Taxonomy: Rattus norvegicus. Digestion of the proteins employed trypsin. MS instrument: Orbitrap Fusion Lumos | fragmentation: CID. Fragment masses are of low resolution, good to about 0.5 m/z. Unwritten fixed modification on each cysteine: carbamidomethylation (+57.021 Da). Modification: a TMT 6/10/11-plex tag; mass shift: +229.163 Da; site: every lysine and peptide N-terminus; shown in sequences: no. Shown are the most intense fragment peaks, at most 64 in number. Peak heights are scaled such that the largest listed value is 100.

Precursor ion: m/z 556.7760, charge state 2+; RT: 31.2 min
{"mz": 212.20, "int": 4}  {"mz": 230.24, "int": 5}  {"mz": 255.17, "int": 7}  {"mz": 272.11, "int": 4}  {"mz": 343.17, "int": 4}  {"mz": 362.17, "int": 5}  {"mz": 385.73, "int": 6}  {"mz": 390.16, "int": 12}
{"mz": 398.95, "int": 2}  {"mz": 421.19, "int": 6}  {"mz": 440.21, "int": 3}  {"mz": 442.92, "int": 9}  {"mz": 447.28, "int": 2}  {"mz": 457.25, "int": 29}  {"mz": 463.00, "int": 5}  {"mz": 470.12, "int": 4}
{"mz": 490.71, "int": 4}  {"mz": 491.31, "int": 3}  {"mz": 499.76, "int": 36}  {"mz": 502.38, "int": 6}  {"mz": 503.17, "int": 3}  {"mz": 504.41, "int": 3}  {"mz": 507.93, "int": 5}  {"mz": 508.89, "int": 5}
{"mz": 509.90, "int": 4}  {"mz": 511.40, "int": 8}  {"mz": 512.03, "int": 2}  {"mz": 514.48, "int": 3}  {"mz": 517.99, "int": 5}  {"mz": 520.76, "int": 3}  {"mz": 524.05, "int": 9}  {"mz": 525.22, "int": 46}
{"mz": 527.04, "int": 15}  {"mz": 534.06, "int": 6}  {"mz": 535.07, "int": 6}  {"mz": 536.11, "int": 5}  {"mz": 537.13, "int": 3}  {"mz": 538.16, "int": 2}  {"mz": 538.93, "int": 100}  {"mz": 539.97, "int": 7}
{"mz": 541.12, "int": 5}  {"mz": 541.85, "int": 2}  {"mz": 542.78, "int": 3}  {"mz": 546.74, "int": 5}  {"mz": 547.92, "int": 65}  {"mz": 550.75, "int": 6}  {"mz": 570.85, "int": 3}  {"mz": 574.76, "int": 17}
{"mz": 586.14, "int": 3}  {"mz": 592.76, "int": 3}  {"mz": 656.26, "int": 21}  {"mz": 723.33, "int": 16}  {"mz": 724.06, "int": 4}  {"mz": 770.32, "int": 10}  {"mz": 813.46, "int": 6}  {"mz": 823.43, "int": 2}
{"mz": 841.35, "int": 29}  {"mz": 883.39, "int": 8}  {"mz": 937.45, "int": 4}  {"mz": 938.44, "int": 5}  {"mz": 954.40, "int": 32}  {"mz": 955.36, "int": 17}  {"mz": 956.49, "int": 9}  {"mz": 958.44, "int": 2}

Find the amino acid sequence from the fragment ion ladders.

Neutral mass 1111.537 Da (precursor m/z 556.7760, 2+).

y series, C-terminal residue first, counted from water plus a proton (19.018):
y2 272.11: +253.09 = tentatively P + R, order unknown
y3 343.17: +71.06 = A
y4 457.25: +114.08 = N
y6 723.33: +266.08 = tentatively E + H, order unknown
Subtracting the last y ion from MH+: 389.21 = C(+57.02) with the terminal +229.16

Beginning at a proton (1.007), read the b ions from the N-terminus:
b1 390.16: +389.15 = C(+57.02) with the terminal +229.16
b2 527.04: +136.88 = H
b3 656.26: +129.22 = E
b4 770.32: +114.06 = N
b5 841.35: +71.03 = A
b6 938.44: +97.09 = P
Remaining mass between the last b ion and MH+ - H2O: 156.09 = R

Match: CHENAPR, calculated mass 1111.540 Da.

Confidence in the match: 0.99
Ions assigned: y2 272.11 | y3 343.17 | y4 457.25 | y6 723.33 | b1 390.16 | b2 527.04 | b3 656.26 | b4 770.32 | b5 841.35 | b6 938.44 | y2-NH3 255.17 | y4-NH3 440.21 | b5-H2O 823.43 | prec-H2O++ 547.92